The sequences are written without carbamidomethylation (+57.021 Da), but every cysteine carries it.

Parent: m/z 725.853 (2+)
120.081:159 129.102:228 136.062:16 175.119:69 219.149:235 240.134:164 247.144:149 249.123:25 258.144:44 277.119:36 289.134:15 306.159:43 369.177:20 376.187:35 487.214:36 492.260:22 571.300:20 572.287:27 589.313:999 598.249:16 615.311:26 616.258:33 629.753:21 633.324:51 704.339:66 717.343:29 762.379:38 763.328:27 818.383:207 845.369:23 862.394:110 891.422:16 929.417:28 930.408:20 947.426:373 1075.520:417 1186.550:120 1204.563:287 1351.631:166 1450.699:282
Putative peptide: VFEKENDPSVMR
Confidence in the match: very strong, 99%
PTMs: none
Chemical formula: C62H99N17O21S
Monoisotopic mass: 1449.6922 Da
Intensity explained: 91%
Organism: Homo sapiens
Residues whose order the peaks leave open: S9-V10
What each peak is: 175.119 = y1, 306.159 = y2, 492.260 = y4, 589.313 = y5, 704.339 = y6, 818.383 = y7, 947.426 = y8, 1075.520 = y9, 1204.563 = y10, 1351.631 = y11, 247.144 = b2, 376.187 = b3, 633.324 = b5, 862.394 = b7, 289.134 = y2-NH3, 571.300 = y5-H2O, 572.287 = y5-NH3, 929.417 = y8-H2O, 1186.550 = y10-H2O, 615.311 = b5-H2O, 845.369 = b7-NH3, 219.149 = a2, 717.343 = prec-NH3^2, 1450.699 = prec, 240.134 = EK-H2O internal, 249.123 = FE-CO internal, 258.144 = EK internal, 277.119 = FE internal, 487.214 = KEND internal, 120.081 = imm. F

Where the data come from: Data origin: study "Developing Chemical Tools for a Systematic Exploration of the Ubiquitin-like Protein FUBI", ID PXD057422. The sample comes from Homo sapiens. Sample conditions: strain: HEK293T; material: cell lysate pulldown; extract: neutravidin affinity pulldown. The enzyme used for digestion was trypsin. Spectra from Orbitrap Exploris 480. Peaks come from MaxQuant's processed lists, in which most multiply charged fragments are given as 1+.